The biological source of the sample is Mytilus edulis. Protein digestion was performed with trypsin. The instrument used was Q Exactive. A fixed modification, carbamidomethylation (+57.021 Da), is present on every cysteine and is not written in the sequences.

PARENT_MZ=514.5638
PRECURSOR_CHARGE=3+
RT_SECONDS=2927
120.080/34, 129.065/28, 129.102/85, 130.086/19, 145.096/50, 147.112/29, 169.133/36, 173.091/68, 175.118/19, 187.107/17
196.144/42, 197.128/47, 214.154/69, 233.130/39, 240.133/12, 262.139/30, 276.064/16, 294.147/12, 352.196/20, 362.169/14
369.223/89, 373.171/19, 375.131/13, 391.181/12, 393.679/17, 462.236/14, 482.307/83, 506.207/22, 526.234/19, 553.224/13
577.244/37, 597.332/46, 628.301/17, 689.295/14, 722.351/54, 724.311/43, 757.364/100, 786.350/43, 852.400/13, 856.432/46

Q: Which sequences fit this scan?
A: M[Oxidation]INDAEKFADEDK
Certainty: secure
Close rivals: -

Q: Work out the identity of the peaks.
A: [(147.11, "y1"), (262.14, "y2"), (391.18, "y3"), (506.21, "y4"), (577.24, "y5"), (724.31, "y6"), (852.40, "y7"), (129.10, "y1-H2O"), (130.09, "y1-NH3"), (373.17, "y3-H2O"), (197.13, "b2-CH4SO"), (233.13, "a2"), (462.24, "int(KFAD)"), (120.08, "imm F")]
Probably co-isolated: TAVCDIPPR (2+), giving b2 173.09, y1 175.12, y3 369.22, y4 482.31, y5 597.33, y6 757.36, y7 856.43